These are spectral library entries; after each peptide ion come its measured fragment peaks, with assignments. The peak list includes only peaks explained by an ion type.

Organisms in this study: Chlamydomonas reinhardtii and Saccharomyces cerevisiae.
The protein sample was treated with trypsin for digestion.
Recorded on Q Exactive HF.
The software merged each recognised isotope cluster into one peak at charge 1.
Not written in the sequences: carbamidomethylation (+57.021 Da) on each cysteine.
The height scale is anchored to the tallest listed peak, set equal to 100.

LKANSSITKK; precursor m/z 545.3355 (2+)
1. 84.081:11 immonium K-NH3
2. 86.097:9 immonium L/I
3. 101.107:1 immonium K
4. 129.102:100 y1-H2O
5. 130.087:6 y1-NH3
6. 147.113:10 y1
7. 225.160:3 b2-NH3
8. 230.150:4 internal TK
9. 242.186:10 b2
10. 275.208:7 y2
11. 295.212:1 b3-H2O
12. 313.223:4 b3
13. 376.258:5 y3
14. 480.280:2 y9-NH3 2+
15. 536.817:2 precursor-NH3 2+
16. 576.370:1 y5
17. 663.402:2 y6
18. 777.447:8 y7
19. 848.483:42 y8
20. 976.579:15 y9
ID confidence: 0.99

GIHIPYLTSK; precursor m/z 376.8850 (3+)
1. 84.081:40 immonium K-NH3
2. 86.097:100 immonium L/I
3. 109.064:9 y2-NH3 2+
4. 110.072:33 immonium H
5. 129.102:45 y1-H2O
6. 130.087:19 y1-NH3
7. 136.076:72 immonium Y
8. 143.117:13 a2
9. 147.113:50 y1
10. 216.136:15 y2-H2O
11. 234.145:52 y2
12. 290.160:18 b3-H2O
13. 308.171:72 b3
14. 317.178:8 y3-H2O
15. 335.192:61 y3
16. 421.256:46 b4
17. 430.263:12 y4-H2O
18. 448.278:32 y4
19. 681.366:16 b6
ID confidence: 0.99

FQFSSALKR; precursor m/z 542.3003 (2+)
1. 84.045:7 immonium Q-NH3
2. 84.081:21 immonium K-NH3
3. 86.097:52 immonium L/I
4. 101.071:7 immonium Q
5. 112.087:4 immonium R-NH3
6. 120.081:100 immonium F
7. 158.093:3 y1-NH3
8. 175.119:34 y1
9. 248.140:3 a2
10. 259.109:16 b2-NH3
11. 276.134:38 b2
12. 459.760:6 y8-H2O 2+
13. 574.370:6 y5
14. 661.398:23 y6
15. 808.469:60 y7
16. 919.504:15 y8-NH3
ID confidence: 0.90

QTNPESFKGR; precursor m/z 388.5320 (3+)
1. 84.045:45 immonium E-H2O
2. 84.081:92 immonium K-NH3
3. 87.056:31 immonium N
4. 101.071:23 a1
5. 102.055:23 immonium E
6. 112.087:15 immonium R-NH3
7. 120.081:58 immonium F
8. 158.093:15 y1-NH3
9. 175.120:74 y1
10. 212.104:9 b2-H2O
11. 232.141:44 y2
12. 297.673:10 y5 2+
13. 326.146:44 b3-H2O
14. 353.185:18 y6-H2O 2+
15. 360.239:33 y3
16. 507.303:23 y4
17. 552.249:7 b5-H2O
18. 594.336:80 y5
19. 723.383:30 y6
20. 820.431:100 y7
ID confidence: 0.99